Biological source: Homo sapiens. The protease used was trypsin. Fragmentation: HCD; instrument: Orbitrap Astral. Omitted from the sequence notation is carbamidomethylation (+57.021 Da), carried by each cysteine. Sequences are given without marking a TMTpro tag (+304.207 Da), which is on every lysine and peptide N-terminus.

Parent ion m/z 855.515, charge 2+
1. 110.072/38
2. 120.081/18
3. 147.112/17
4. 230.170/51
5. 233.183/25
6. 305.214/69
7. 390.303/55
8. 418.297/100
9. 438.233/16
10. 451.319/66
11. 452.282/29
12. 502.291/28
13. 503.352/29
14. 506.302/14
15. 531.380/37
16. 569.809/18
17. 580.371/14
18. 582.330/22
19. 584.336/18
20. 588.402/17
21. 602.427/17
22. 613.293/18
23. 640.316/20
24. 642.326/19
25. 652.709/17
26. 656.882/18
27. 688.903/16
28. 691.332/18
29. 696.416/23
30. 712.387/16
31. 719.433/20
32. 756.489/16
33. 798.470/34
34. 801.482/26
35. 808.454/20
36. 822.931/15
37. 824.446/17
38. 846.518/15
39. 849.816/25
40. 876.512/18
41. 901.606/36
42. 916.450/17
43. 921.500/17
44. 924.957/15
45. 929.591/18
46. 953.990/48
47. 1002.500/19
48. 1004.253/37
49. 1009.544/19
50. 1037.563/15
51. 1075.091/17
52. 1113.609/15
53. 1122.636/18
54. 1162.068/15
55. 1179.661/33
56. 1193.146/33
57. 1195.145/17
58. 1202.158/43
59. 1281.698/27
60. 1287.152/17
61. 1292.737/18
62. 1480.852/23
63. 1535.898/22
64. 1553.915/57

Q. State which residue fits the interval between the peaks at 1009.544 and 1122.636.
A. The match is leucine or isoleucine (L/I): gap 113.092, residue mass 113.084.

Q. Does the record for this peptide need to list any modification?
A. No, nothing to report.

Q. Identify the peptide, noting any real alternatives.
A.
1. IIGIDINSEK (99%)

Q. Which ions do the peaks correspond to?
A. 451.32 (y1); 1009.54 (y6); 1122.64 (y7); 1179.66 (y8); 1292.74 (y9); 418.30 (b1); 531.38 (b2); 588.40 (b3); 929.59 (b6); 876.51 (y5-H2O); 390.30 (a1); 901.61 (a6); 846.52 (parent-H2O++); 305.21 (cleaved tag)

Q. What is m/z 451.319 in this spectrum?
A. m/z 451.319 corresponds to y1, i.e. the last residue (K), charge 1+.

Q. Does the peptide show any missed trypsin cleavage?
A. No missed cleavages.

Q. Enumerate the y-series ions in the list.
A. y1, y6, y7, y8 and y9.